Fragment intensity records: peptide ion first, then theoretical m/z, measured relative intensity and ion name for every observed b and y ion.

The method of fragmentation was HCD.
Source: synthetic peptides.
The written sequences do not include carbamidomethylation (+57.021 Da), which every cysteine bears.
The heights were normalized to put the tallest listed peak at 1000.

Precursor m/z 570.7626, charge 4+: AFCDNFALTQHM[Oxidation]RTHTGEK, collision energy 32
147.113 175 <y1> | 219.113 184 <b2> | 333.177 95 <y3> | 434.225 100 <y4>
556.767 49 <y9^2+> | 571.283 1000 <y5> | 608.213 52 <b5> | 620.796 42 <y10^2+>
634.636 34 <y16^3+> | 671.320 185 <y11^2+> | 672.331 47 <y6> | 687.979 98 <y17^3+>
727.862 273 <y12^2+> | 763.381 403 <y13^2+> | 836.915 112 <y14^2+> | 893.936 138 <y15^2+>
951.450 68 <y16^2+>

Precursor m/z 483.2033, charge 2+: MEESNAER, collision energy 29
175.119 180 <y1> | 261.090 382 <b2> | 304.162 58 <y2> | 375.199 71 <y3>
390.133 28 <b3> | 489.242 80 <y4> | 576.274 364 <y5> | 705.316 1000 <y6>
834.359 617 <y7>

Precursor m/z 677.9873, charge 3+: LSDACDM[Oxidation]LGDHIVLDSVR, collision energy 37
175.119 1000 <y1> | 201.123 940 <b2> | 316.150 230 <b3> | 361.219 780 <y3>
476.246 199 <y4> | 555.799 246 <y10^2+> | 589.330 460 <y5> | 612.341 272 <y11^2+>
688.399 753 <y6> | 743.372 177 <y13^2+> | 801.483 370 <y7> | 938.542 432 <y8>
1053.569 188 <y9> | 1110.590 570 <y10>

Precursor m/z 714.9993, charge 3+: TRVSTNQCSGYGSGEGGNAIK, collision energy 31
147.113 114 <y1> | 258.156 86 <b2> | 260.197 72 <y2> | 394.206 232 <b7^2+>
416.712 57 <y9^2+> | 502.298 81 <y5> | 526.754 96 <y11^2+> | 545.304 152 <b5>
559.320 252 <y6> | 656.291 110 <b12^2+> | 659.347 263 <b6> | 678.796 76 <y14^2+>
745.384 358 <y8> | 787.406 326 <b7> | 832.416 320 <y9> | 889.437 1000 <y10>
947.436 230 <b8> | 1034.468 143 <b9> | 1052.501 160 <y11> | 1091.490 491 <b10>
1109.522 208 <y12> | 1196.554 188 <y13> | 1356.585 100 <y14>